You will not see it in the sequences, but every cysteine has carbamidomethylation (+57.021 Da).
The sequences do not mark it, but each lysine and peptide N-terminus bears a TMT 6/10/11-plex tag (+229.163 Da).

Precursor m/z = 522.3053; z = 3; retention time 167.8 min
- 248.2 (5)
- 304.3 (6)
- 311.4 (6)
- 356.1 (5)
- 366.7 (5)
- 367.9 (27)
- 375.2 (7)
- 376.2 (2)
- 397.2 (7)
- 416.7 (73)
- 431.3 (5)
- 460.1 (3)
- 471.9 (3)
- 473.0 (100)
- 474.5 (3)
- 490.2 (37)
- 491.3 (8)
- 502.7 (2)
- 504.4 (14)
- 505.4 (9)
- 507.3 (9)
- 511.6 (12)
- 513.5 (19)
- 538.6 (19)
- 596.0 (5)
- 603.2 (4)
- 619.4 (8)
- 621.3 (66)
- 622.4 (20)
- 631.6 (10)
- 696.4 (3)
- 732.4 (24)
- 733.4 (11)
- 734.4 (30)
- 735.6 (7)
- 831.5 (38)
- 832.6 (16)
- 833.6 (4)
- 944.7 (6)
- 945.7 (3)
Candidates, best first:
  YLLLVLMDAER, near certain
Formula: C69[13C]4H122N15[15N]O19S
Theoretical neutral mass: 1563.8897 Da
Precursor error: +2.8 ppm
Explained intensity: 68%
Backbone bonds with an ion: 7 of 10
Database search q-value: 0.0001
Organism: Homo sapiens
Measured neutral mass: 1563.894 Da
Order not shown by the fragments: Y1-L3, E10-R11
Marked peaks: 367.9 -> y6^2; 375.2 -> y3; 376.2 -> y3 isotope; 473.0 -> b6^2; 490.2 -> y4; 491.3 -> y4 isotope; 538.6 -> b7^2; 596.0 -> b8^2; 619.4 -> b3; 621.3 -> y5; 622.4 -> y5 isotope; 631.6 -> b9^2; 732.4 -> b4; 733.4 -> b4 isotope; 734.4 -> y6; 831.5 -> b5; 832.6 -> b5 isotope; 944.7 -> b6; 945.7 -> b6 isotope

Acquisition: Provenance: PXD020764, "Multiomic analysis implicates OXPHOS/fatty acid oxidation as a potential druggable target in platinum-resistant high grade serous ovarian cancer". Taxonomy: Homo sapiens. The sample: material: cells; health: high grade serous ovarian cancer; extract: acetyl-lysine peptide enrichment (acetylome); multiplexed conditions: cell line pairs (platinum-sensitive and resistant), carboplatin 8 h, 24 h or vehicle, plus bridge channel. Cleaved with trypsin. The peptide ions were fragmented by CID; the mass spectrometer was Orbitrap Fusion. Fragment masses are of low resolution, good to about 0.5 m/z.